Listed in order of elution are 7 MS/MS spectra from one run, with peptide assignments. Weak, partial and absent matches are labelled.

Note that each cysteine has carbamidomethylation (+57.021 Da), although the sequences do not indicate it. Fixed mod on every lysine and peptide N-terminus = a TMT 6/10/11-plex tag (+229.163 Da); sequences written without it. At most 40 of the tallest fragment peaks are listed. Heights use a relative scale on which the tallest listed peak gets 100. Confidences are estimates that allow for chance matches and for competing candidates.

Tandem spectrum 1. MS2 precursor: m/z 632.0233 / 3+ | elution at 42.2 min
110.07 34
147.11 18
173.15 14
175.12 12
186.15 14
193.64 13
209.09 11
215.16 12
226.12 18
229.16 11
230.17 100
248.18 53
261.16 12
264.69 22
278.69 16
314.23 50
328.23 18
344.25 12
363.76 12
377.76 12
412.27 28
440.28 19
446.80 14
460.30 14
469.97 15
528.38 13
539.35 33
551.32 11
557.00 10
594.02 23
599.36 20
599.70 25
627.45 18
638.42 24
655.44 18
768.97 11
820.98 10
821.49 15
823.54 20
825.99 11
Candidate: unknown

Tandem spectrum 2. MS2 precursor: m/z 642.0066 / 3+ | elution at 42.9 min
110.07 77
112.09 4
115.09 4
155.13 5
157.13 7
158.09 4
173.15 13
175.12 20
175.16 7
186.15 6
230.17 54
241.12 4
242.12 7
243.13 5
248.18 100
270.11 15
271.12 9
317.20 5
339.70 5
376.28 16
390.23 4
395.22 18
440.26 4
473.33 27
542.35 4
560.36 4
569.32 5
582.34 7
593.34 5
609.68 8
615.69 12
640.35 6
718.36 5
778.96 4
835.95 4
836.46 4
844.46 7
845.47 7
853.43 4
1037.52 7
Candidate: no confident match

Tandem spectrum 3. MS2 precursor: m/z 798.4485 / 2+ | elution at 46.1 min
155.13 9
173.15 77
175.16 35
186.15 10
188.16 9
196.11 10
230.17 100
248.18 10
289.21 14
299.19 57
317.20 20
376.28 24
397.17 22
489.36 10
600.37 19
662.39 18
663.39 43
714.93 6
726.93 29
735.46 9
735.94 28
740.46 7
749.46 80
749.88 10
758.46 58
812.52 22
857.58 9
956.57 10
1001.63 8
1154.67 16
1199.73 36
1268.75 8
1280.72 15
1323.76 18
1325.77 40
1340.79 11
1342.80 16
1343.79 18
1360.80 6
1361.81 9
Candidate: S[Phospho]KQNHSK (0.25)
Marked peaks: {"y1": 376.28, "y3": 600.37, "y6": 1199.73, "b1": 397.17, "prec-H3PO4++": 749.46, "whole tag": 230.17}

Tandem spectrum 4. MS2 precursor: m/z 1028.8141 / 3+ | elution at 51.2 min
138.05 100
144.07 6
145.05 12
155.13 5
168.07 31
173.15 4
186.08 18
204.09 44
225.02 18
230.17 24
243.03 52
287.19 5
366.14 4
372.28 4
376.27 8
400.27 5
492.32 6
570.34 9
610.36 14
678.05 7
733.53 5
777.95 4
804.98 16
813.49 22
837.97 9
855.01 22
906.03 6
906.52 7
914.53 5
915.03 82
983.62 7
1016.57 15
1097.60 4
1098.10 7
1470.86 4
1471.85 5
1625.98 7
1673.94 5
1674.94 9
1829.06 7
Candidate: no reliable match

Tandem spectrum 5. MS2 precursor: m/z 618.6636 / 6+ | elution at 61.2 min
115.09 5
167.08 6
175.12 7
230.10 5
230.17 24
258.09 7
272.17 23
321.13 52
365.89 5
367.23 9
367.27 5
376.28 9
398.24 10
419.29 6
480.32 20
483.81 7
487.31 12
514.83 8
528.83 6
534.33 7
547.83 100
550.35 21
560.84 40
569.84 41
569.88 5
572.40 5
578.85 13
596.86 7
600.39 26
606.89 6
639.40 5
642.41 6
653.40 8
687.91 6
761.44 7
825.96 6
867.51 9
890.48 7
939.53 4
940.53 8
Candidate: HIKEEPLSEEEPCTSTAIAS[Phospho]PEKK (0.99)
Mods: phosphorylation on S20
Chemical formula: C147[13C]16H269N34[15N]4O54PS
Error: +0.9 ppm
Matched intensity: 36%
Bonds covered: 12 of 23
Taxon: Homo sapiens
Marked peaks: {"y1": 376.28, "y2++": 367.27, "b1": 367.23, "b2": 480.32, "b3++": 419.29, "b4++": 483.81, "b5+++": 365.89, "b6++": 596.86, "b6+++": 398.24, "b7++": 653.40, "b9++": 761.44, "b10++": 825.96, "b11++": 890.48, "y5-H3PO4++": 514.83, "y6-H3PO4++": 550.35, "y7-H3PO4++": 606.89, "y8-H3PO4++": 642.41, "b8-H2O++": 687.91, "IKE internal": 600.39, "whole tag": 230.17}

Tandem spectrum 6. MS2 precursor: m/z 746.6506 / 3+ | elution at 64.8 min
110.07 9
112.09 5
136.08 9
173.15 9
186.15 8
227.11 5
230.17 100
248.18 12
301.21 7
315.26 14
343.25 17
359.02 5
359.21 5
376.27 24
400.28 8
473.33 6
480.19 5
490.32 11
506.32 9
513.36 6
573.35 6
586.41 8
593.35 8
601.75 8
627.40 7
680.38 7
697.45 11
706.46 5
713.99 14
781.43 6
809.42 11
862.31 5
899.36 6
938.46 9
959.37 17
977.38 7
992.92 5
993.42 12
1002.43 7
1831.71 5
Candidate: unassigned

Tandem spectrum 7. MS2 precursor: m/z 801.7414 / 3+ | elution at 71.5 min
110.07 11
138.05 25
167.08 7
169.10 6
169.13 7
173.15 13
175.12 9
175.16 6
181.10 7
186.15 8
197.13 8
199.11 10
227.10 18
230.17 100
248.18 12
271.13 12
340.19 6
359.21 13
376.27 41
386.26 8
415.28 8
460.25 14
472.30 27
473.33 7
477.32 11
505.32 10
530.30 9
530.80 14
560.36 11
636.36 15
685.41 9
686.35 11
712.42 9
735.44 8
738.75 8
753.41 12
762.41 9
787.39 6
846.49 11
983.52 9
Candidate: no confident match

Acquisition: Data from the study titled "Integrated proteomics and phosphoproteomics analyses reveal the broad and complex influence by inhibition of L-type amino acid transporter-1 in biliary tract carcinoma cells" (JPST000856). Material from Homo sapiens was analysed. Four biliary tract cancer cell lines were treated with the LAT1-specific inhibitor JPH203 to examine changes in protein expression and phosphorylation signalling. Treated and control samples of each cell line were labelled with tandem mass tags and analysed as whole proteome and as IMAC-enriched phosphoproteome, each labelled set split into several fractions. Conditions of this sample: strain: HuCCT1; material: biliary tract cancer cells; extract: IMAC phosphopeptide enrichment. Digestion enzyme: trypsin. The instrument in this experiment was Q Exactive.